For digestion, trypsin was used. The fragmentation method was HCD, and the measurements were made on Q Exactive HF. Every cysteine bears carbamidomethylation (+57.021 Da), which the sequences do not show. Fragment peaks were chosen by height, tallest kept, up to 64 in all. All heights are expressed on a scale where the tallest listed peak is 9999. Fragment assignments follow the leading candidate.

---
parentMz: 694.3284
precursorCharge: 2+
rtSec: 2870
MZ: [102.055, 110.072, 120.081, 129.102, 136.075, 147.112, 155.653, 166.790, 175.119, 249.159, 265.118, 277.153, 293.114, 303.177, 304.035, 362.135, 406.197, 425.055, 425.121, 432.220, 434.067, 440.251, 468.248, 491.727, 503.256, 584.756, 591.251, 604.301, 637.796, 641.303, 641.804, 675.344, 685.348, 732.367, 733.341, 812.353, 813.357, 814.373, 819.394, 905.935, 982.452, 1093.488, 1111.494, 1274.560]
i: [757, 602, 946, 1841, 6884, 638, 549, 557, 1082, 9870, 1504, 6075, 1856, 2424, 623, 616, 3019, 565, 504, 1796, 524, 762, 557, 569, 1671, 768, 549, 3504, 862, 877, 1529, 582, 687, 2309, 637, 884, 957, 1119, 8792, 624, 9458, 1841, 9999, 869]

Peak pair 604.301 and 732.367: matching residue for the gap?
The gap comes to 128.066. The residue that fits is glutamine (Q), residue mass 128.059.

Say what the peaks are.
{"y1": 175.12, "y2": 303.18, "y3": 432.22, "y4": 503.26, "y5": 604.30, "y6": 732.37, "y7": 819.39, "y8": 982.45, "y8++": 491.73, "y9": 1111.49, "y10": 1274.56, "b2": 277.15, "b3": 406.20, "y9-H2O": 1093.49, "a2": 249.16, "YE-CO internal": 265.12, "YE internal": 293.11, "Imm-E": 102.06, "Imm-Y": 136.08}

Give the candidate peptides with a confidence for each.
LYEYSQTAEQR
Estimated probability: 99%

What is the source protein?
5-(Carboxyamino)imidazole ribonucleotide mutase (purE, A0A9E4KEM5, Candidatus Thiodiazotropha), residues 47 to 57.